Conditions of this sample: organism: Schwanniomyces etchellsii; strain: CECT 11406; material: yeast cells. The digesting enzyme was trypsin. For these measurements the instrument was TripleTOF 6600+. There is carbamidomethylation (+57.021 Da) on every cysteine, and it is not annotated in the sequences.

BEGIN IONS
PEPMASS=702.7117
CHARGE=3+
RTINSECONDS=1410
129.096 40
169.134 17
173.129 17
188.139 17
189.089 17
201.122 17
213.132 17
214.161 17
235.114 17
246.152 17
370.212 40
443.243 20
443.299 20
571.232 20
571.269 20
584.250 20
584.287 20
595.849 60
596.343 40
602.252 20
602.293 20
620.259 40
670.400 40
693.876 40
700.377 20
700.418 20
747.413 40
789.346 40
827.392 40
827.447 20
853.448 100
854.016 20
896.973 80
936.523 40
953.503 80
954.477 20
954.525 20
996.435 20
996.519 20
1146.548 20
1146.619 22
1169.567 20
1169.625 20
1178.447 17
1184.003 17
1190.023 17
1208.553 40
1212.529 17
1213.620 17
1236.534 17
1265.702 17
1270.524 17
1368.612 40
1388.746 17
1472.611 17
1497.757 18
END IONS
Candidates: {"TVISPDPNLRIDEVAVPDR": 0.90}
Modifications: none
Elemental formula: C91H152N26O31
Error: +0.8 ppm
Backbone bonds with an ion: 5 of 18
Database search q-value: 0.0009
Observed mass: 2105.113 Da
Order not fixed by the main ion series: T1-V2, P5-D6, P7-L9, R10-R19
Fragment annotation:
1169.625 y10
747.413 y13++
853.448 y15++
896.973 y16++
953.503 y17++
201.122 b2
996.519 y9-NH3
1265.702 y11-NH3
173.129 a2